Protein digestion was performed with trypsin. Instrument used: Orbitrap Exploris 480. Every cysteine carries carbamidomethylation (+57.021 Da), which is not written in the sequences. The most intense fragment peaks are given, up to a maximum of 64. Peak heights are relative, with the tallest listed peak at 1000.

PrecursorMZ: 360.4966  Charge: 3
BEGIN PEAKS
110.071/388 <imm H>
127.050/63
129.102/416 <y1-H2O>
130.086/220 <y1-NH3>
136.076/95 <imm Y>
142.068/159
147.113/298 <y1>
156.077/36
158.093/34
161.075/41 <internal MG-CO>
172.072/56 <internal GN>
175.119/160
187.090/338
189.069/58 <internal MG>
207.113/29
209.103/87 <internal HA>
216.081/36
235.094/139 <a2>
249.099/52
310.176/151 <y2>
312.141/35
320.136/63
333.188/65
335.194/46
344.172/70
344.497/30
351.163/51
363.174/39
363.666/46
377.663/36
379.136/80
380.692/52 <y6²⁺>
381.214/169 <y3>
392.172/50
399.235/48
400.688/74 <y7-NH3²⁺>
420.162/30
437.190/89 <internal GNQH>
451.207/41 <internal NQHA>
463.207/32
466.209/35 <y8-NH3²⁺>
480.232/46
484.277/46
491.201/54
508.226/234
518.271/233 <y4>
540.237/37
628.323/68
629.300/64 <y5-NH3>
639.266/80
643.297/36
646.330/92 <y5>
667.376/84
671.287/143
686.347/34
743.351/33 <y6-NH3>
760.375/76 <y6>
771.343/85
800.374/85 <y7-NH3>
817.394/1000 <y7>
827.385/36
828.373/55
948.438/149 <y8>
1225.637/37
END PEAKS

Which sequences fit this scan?
MMGNQHAYK
How sure: almost certain